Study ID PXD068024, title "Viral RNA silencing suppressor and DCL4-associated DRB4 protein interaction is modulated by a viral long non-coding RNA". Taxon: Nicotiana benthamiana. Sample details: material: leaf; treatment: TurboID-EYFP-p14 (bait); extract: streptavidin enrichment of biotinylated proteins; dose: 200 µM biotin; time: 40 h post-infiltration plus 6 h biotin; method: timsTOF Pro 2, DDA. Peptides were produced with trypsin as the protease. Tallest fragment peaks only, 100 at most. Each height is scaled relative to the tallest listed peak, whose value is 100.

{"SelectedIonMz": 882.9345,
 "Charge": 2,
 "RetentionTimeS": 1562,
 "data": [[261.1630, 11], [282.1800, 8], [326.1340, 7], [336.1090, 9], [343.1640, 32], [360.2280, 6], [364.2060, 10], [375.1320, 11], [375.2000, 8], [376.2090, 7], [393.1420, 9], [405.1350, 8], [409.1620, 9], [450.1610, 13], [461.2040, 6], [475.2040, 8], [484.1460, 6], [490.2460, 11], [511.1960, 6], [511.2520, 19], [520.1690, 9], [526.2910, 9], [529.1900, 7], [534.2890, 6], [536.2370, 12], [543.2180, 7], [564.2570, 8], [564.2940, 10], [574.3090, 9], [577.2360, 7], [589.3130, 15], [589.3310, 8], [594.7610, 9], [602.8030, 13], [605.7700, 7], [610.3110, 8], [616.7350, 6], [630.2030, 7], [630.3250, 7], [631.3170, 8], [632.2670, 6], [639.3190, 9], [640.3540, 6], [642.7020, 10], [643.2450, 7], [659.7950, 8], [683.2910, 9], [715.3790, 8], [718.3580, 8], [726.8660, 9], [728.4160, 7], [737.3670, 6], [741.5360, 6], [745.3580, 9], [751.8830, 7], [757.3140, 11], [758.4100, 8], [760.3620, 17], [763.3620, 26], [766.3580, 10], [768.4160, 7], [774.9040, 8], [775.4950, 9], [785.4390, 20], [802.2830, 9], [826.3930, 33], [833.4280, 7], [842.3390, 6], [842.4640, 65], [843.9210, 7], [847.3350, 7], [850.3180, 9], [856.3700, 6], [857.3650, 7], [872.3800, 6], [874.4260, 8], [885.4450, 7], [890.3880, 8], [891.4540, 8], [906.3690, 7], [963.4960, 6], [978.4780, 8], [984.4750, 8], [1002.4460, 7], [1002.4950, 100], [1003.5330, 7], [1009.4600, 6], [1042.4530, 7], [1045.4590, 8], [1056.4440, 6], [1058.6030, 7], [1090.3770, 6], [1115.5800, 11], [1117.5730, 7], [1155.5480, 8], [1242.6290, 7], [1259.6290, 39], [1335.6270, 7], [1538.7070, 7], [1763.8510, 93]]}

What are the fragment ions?
mz,ion
326.1340,b_3-NH3
343.1640,b_3
393.1420,internal-NDY
450.1610,internal-NDYG
490.2460,y_4
589.3130,y_5
630.3250,y_12 2+
632.2670,b_6-H2O
745.3580,b_7-H2O
760.3620,y_14-H2O 2+
763.3620,b_7
768.4160,y_7-NH3
785.4390,y_7
826.3930,y_15 2+
842.4640,y_8
874.4260,parent-NH3 2+
906.3690,b_8-NH3
984.4750,y_9-H2O
1002.4950,y_9
1115.5800,y_10
1259.6290,y_12

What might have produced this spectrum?
INDYGSLC[Carbamidomethyl]GPVVDEVK
Match confidence: good

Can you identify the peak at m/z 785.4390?
The m/z 785.4390 peak is y_7, meaning the last 7 residues (PVVDEVK), charge 1+.